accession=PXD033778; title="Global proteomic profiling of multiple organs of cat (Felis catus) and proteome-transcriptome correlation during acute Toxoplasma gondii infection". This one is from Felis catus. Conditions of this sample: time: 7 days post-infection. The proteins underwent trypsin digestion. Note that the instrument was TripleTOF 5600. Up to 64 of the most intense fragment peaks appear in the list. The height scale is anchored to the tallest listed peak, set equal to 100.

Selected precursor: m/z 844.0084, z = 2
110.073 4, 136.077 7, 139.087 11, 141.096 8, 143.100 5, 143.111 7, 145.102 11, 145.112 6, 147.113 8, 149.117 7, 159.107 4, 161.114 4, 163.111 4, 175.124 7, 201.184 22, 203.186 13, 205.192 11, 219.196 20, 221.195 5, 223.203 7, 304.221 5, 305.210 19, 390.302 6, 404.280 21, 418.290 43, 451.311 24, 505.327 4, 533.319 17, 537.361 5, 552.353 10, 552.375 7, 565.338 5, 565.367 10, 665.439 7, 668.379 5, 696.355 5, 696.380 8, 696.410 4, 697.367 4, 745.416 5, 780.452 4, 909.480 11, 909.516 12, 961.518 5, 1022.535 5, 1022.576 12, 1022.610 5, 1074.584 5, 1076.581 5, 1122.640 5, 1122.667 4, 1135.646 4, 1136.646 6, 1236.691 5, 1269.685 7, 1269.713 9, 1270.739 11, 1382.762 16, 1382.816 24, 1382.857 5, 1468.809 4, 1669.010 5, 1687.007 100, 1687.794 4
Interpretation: (+304.21)-IFSQEILTK(+304.21), probability 0.99
PTMs: an iTRAQ 8-plex tag on the N-terminus and an iTRAQ 8-plex tag on K9; Calculated monoisotopic mass: 1686.0177 Da; Mass error: -9.2 ppm; Backbone bonds with an ion: 7 of 8; Protein: Prenylcysteine oxidase 1 (PCYOX1, A0ABI7X930); Residues: 456-464; Organism: Felis catus
Assignments:
110.073 4 ?, 136.077 7 ?, 139.087 11 ?, 141.096 8 ?, 143.100 5 ?, 143.111 7 ?, 145.102 11 ?, 145.112 6 ?, 147.113 8 ?, 149.117 7 ?, 159.107 4 ?, 161.114 4 ?, 163.111 4 ?, 175.124 7 ?, 201.184 22 ?, 203.186 13 ?, 205.192 11 ?, 219.196 20 ?, 221.195 5 ?, 223.203 7 ?, 304.221 5 ?, 305.210 19 whole tag, 390.302 6 a1, 404.280 21 ?, 418.290 43 b1, 451.311 24 y1, 505.327 4 ?, 533.319 17 ?, 537.361 5 a2, 552.353 10 ?, 552.375 7 y2, 565.338 5 ?, 565.367 10 b2, 665.439 7 y3, 668.379 5 ?, 696.355 5 ?, 696.380 8 ?, 696.410 4 ?, 697.367 4 ?, 745.416 5 ?, 780.452 4 b4, 909.480 11 ?, 909.516 12 b5, 961.518 5 ?, 1022.535 5 ?, 1022.576 12 b6, 1022.610 5 ?, 1074.584 5 ?, 1076.581 5 ?, 1122.640 5 ?, 1122.667 4 y7, 1135.646 4 b7, 1136.646 6 ?, 1236.691 5 b8, 1269.685 7 ?, 1269.713 9 y8, 1270.739 11 ?, 1382.762 16 ?, 1382.816 24 ?, 1382.857 5 ?, 1468.809 4 ?, 1669.010 5 ?, 1687.007 100 precursor, 1687.794 4 ?